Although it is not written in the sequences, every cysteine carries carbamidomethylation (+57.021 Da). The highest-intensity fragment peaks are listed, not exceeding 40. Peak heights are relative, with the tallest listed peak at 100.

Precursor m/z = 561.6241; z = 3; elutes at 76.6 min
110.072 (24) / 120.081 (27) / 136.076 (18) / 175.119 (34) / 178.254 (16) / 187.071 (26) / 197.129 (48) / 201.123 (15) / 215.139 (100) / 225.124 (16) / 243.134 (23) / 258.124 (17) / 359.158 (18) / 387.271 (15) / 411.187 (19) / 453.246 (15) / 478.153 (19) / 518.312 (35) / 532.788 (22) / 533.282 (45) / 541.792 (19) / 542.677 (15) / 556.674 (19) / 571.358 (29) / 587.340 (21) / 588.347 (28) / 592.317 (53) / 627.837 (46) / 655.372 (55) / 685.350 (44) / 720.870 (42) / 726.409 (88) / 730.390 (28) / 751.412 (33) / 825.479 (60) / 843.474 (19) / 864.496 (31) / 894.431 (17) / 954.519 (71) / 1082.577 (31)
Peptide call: ELADATQEVAHMVIR 0.99
Mods: none; Calculated monoisotopic mass: 1681.8458 Da; Intensity explained: 68%; Protein match: Glycerol operon regulatory protein (Moth_0417, Q2RLE1); Residues: 95-109; Residues whose order the peaks leave open: E1-L2, V13-I14
Fragment assignments:
immonium H	110.072
y1	175.119
internal AD	187.071
a2	215.139
b2-H2O	225.124
b2	243.134
internal TQE	359.158
y3	387.271
b4-H2O	411.187
y4	518.312
y9-H2O²⁺	532.788
y9-NH3²⁺	533.282
y9²⁺	541.792
y10²⁺	592.317
y11²⁺	627.837
y5	655.372
y12²⁺	685.350
y13²⁺	720.870
y6	726.409
y7	825.479
y8	954.519
y9	1082.577

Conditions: The sample analysed here came from Moorella thermoacetica ATCC 39073. The sample: strain: ATCC 39073. Proteolysis: trypsin. The peptide ions were fragmented by HCD; the mass spectrometer was Orbitrap Fusion Lumos.